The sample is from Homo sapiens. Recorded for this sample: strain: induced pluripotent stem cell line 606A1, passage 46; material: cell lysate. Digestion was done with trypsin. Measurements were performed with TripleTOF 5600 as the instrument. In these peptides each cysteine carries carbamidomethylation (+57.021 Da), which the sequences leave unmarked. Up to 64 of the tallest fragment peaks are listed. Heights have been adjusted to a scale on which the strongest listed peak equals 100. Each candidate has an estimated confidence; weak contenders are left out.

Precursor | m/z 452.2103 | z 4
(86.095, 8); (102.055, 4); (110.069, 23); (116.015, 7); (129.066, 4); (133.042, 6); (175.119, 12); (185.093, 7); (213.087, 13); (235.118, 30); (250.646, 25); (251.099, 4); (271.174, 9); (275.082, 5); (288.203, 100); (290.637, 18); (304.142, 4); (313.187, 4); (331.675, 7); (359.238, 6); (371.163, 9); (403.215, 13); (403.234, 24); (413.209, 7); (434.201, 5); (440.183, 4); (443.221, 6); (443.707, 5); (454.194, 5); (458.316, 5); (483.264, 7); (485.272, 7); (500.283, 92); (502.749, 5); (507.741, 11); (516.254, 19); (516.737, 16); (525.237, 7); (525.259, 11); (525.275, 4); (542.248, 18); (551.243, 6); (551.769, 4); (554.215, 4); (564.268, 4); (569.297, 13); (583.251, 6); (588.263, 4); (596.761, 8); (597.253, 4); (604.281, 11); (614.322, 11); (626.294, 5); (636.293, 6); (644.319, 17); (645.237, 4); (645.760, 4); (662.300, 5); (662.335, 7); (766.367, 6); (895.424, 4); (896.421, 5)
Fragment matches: 86.095 (imm L/I), 102.055 (imm E), 110.069 (imm H), 133.042 (imm C(cam)), 175.119 (y1), 185.093 (internal-PS), 213.087 (internal-PD), 235.118 (b2), 250.646 (y4^2), 271.174 (y2-NH3), 275.082 (internal-CN), 288.203 (y2), 304.142 (b3-H2O), 313.187 (internal-PSK), 403.234 (y3), 443.221 (b9-H2O^2), 443.707 (b9-NH3^2), 454.194 (internal-PDPSG), 483.264 (y4-NH3), 500.283 (y4), 507.741 (b10-H2O^2), 516.737 (b10^2), 596.761 (b11^2), 614.322 (y5), 644.319 (b6-H2O), 662.335 (b6)
Putative peptide: HPSKPDPSGECNPDLR
Estimated probability: 0.99
Close rivals: none found
Modifications: only the fixed ones | Monoisotopic mass: 1804.8162 Da | Share of listed intensity explained: 64% | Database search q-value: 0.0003 | Order taken from the database: H1-P2, S3-D6, P7-E10